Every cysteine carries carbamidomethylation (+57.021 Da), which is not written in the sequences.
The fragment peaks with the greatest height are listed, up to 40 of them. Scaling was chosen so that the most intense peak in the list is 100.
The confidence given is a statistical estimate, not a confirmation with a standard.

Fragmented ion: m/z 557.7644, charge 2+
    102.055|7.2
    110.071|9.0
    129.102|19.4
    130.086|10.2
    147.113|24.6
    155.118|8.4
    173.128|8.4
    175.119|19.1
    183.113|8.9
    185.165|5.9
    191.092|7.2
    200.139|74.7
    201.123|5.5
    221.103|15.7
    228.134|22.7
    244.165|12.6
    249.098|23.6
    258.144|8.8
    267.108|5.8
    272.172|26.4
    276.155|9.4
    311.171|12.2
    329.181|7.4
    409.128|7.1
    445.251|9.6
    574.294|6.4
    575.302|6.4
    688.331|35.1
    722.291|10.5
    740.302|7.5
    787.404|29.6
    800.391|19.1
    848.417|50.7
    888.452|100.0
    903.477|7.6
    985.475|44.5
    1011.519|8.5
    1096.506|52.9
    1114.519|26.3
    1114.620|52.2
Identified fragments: {"848.42": "y7", "985.48": "y8", "1114.52": "precursor", "147.11": "y1", "249.10": "b2-H2O", "129.10": "y1-H2O", "722.29": "b6-H2O", "130.09": "y1-NH3", "276.16": "y2", "110.07": "immonium H", "258.14": "y2-H2O", "740.30": "b6", "102.06": "a1", "409.13": "b3-H2O", "575.30": "y5", "267.11": "b2"}
Rank 1: [Acetyl]-SHCIAEVEK (confidence 0.85)
Mods: acetylation on the N-terminus; Formula: C46H75N13O17S; Error: +1.6 ppm; Share of listed intensity explained: 33%; Bonds covered: 6 of 8; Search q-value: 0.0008; Source protein: Albumin (ALB, P02769); Position in protein: 310-318; Neutral mass: 1113.514 Da; Stretches of unproven order: C3-I4, A5-E6

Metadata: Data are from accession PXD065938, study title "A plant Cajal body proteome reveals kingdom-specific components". The biological material was derived from Nicotiana benthamiana. Conditions of this sample: material: leaf nuclear fractions and isolated Cajal bodies; extract: fluorescence-activated sorted nuclei and particles, crosslink reversed; method: label-free, Orbitrap Exploris 480, top20 HCD; pooled peak list. The peptides result from digestion with trypsin. Where isotope peaks gave a fragment's charge, it was converted to its singly charged m/z.